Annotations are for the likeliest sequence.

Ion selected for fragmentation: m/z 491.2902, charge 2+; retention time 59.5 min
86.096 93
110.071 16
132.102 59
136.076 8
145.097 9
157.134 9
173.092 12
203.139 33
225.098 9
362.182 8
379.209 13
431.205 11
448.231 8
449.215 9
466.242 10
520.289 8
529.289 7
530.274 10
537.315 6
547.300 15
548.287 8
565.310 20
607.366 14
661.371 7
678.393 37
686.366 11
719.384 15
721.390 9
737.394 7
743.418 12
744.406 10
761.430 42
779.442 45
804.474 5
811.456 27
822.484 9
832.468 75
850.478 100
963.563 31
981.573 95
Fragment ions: 86.096 is imm. L/I | 110.071 is imm. H | 132.102 is y1 | 145.097 is TA-CO internal | 173.092 is TA internal | 203.139 is y2 | 225.098 is HS internal | 362.182 is b3-NH3 | 379.209 is b3 | 448.231 is b4-H2O | 449.215 is b4-NH3 | 466.242 is b4 | 537.315 is a5 | 547.300 is b5-H2O | 548.287 is b5-NH3 | 565.310 is b5 | 661.371 is b6-NH3 | 678.393 is b6 | 761.430 is b7-H2O | 779.442 is b7 | 822.484 is a8 | 832.468 is b8-H2O | 850.478 is b8 | 981.573 is precursor
Match: QIHSVITAI (99%)
Mods: none | Molecular formula: C44H76N12O13 | Calculated monoisotopic mass: 980.5655 Da | Error: +0.4 ppm | Intensity explained: 79% | Cleavages seen: 6 of 8 | Taxon: Homo sapiens | Neutral mass: 980.566 Da

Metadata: The sample derives from Homo sapiens. Recorded for this sample: run type: fraction series; strain: SK-N-MC expressing HLA-A*02:01; material: cells; health: Ewing sarcoma; treatment: untreated; extract: HLA class I peptides (bb7.2 immunoprecipitation); fraction: 2. The workflow contained no protease digestion step. Acquisition instrument: Orbitrap Fusion.